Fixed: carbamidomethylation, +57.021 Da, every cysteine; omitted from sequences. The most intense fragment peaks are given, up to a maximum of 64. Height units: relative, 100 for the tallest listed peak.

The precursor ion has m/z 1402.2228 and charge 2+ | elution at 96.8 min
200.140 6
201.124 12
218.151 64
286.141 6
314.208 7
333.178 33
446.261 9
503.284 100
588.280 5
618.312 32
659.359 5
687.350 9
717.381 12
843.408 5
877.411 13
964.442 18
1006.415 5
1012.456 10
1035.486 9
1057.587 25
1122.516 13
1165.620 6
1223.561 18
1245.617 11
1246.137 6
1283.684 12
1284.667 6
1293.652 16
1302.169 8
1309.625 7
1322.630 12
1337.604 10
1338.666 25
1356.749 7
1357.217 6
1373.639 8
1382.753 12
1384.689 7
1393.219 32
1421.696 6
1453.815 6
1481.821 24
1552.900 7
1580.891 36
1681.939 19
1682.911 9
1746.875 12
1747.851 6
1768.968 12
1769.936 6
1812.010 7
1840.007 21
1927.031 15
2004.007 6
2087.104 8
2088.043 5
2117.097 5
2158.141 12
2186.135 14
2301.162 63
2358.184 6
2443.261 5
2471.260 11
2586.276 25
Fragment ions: 218.151 y2 +AK, 333.178 y3 +D, 446.261 y4 +L, 503.284 y5 +G, 618.312 y6 +D, 717.381 y7 +V, 877.411 y8 +C, 964.442 y9 +S, 1035.486 y10 +A, 1122.516 y11 +S, 1223.561 y12 +T, 1322.630 y13 +V, 1421.696 y14 +V, 1746.875 y17 +PEV, 2004.007 y19 +TR, 2117.097 y20 +I, 1165.620 y23^2+ +GGV, 1245.617 y24^2+ +C, 1302.169 y25^2+ +L, 201.124 b2 +SL, 314.208 b3 +L, 588.280 b6 +CGG, 687.350 b7 +V, 1057.587 b10 +ITR, 1283.684 b12 +PE, 1382.753 b13 +V, 1481.821 b14 +V, 1580.891 b15 +V, 1681.939 b16 +T, 1768.968 b17 +S, 1840.007 b18 +A, 1927.031 b19 +S, 2186.135 b21 +CV, 2301.162 b22 +D, 2358.184 b23 +G, 2471.260 b24 +L, 2586.276 b25 +D, 1293.652 b25^2+, 200.140 y2-H2O, 659.359 a7, 1453.815 a14, 1552.900 a15, 1812.010 a18, 2158.141 a21, 2443.261 a24, 1393.219 parent-H2O^2+, 286.141 DGL internal
Call: SLLCGGVITRPEVVVTSASCVDGLDAK
Estimated probability: 0.99
Modified residues: only the fixed ones
Monoisotopic mass: 2802.4256 Da
Error: +2.0 ppm
Neutral mass: 2802.431 Da

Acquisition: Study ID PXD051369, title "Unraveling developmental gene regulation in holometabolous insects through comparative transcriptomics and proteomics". The sample was taken from Bombyx mori. Conditions of this sample: material: whole animal; time: pupa, day 3 post-pupation; stage: pupa. Protein digestion was performed with trypsin. Data were collected with HCD fragmentation on Orbitrap Exploris 480.